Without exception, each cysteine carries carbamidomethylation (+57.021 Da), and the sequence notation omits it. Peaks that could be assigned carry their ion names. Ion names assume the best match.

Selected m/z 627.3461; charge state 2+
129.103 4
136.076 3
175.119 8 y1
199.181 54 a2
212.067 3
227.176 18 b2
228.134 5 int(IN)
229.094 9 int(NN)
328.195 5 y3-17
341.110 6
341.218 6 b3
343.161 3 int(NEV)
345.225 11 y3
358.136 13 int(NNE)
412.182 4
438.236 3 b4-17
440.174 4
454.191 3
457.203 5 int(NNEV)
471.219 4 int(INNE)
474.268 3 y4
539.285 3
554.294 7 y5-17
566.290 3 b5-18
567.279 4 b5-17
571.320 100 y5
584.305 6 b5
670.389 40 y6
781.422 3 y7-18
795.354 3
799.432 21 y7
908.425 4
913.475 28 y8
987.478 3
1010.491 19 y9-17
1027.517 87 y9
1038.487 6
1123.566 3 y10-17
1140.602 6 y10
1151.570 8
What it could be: {"IINNEVPEGLR": "99%"}
Mods: none | Calculated mass: 1252.6776 Da | Explained intensity: 90% | Cleavages seen: 9 of 10 | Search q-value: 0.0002 | Organism: Vibrio cholerae | Neutral mass: 1252.678 Da | Order not shown by the fragments: G9-L10

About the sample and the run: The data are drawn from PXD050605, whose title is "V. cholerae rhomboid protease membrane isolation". Sample: Vibrio cholerae O1 biovar El Tor str. N16961. Experimental condition: strain: N16961; material: membrane fraction; fraction: gel band 10. The proteins were cleaved with trypsin. Which instrument? Orbitrap Fusion Lumos.